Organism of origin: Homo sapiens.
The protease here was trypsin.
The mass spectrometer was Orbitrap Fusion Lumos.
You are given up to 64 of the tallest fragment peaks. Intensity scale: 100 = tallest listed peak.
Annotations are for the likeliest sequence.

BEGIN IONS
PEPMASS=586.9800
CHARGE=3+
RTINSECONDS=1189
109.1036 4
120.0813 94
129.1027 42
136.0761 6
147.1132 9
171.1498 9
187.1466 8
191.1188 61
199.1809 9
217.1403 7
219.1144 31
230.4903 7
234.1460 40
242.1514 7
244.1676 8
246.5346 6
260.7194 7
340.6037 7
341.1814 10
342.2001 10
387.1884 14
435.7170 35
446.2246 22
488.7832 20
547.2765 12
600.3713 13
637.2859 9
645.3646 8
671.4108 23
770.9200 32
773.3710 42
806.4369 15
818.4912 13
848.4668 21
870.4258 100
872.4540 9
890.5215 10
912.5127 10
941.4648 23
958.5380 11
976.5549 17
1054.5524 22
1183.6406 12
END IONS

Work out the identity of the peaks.
y1 147.11, y2 234.15, y4 446.22, y5 547.28, y7 773.37, y7(2+) 387.19, y8 870.43, y8(2+) 435.72, y9 941.46, y10 1054.55, y15(2+) 770.92, y16(2+) 806.44, b2 219.11, b8 818.49, y1-18 129.10, a2 191.12, internal PPETPD 637.29, imm F 120.08

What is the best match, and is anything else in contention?
#1 FASASIKIAPPETPDSK: 0.99

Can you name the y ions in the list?
y1, y2, y4, y5, y7, y8, y9, y10, y15 and y16.